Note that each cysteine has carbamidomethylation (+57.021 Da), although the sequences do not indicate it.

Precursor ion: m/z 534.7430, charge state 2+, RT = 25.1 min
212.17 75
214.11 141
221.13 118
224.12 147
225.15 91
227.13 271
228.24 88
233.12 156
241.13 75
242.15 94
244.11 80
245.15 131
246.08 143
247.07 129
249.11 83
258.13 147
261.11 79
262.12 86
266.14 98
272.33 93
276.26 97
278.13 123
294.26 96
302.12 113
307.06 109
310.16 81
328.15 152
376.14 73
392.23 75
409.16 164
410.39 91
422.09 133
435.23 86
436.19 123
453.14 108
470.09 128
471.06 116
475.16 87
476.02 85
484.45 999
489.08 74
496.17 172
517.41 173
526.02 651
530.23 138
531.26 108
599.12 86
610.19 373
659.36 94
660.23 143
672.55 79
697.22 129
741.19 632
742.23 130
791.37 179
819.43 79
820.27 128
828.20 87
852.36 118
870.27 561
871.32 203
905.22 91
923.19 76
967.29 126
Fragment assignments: y2 +SR at 262.12, y3 +F at 409.16, y4 +S at 496.17, y5 +N at 610.19, y6 +M at 741.19, y7 +E at 870.27, y8 +P at 967.29, y8(2+) at 484.45, b3 +TPE at 328.15, b6 +MNS at 660.23, y2-18 at 244.11, y3-17 at 392.23, b3-18 at 310.16, prec-18(2+) at 526.02, y6 M+1 at 742.23, y7 M+1 at 871.32
Best match: TPEMNSFSR
Estimated confidence: secure, 99%
Elemental formula: C44H69N13O16S
Monoisotopic mass: 1067.4706 Da
Error: +0.8 ppm
Matched intensity: 46%
Backbone bonds with an ion: 7 of 8
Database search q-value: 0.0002
Protein match: SPbeta prophage-derived uncharacterized protein YopK (yopK, O31927)
Position in protein: 146-154
Taxon: Bacillus subtilis
Measured neutral mass: 1067.471 Da
Order not shown by the fragments: S8-R9

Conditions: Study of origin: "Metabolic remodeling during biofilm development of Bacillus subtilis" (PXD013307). The sample originates from Bacillus subtilis subsp. subtilis NCIB 3610 = ATCC 6051 = DSM 10. Time-resolved study of metabolic remodeling during pellicle biofilm development in Bacillus subtilis, combining metabolomics, transcriptomics and proteomics. Biofilm cells were sampled at time points from 8 to 32 hours of growth; these runs are proteomic analyses of late biofilm time points. Sample conditions: strain: NCIB 3610; material: pellicle biofilm cells; time: 32 h. The protease here was trypsin. Fragmentation was done with HCD. Low-resolution MS/MS; allow 0.5 m/z on fragment masses.